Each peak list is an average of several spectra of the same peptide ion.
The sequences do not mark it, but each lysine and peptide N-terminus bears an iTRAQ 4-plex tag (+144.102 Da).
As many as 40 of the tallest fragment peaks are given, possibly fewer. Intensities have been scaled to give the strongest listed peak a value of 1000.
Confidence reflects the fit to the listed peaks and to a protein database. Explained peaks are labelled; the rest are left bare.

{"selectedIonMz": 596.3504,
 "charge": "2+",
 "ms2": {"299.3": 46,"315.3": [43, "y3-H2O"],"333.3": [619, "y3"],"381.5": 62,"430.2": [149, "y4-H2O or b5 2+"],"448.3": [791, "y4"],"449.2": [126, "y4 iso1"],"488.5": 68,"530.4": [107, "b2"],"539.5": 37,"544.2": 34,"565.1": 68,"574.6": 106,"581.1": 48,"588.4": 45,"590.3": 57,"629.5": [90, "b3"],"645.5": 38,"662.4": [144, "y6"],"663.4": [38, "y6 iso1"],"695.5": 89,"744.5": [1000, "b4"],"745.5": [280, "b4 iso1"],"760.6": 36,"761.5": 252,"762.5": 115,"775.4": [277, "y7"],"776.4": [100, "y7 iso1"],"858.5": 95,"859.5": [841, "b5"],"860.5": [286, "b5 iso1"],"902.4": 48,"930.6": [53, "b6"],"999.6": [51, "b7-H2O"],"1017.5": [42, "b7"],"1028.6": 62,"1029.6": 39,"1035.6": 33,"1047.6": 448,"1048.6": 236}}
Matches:
#1 KLVDDASR (prob. 99%)
Formula: C45[13C]6H90N14[15N]2O16
Intensity explained: 71%

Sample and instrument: The sample comes from Arabidopsis thaliana. Tandem mass spectra were obtained by CID. Expect fragment mass errors of up to 0.5 m/z.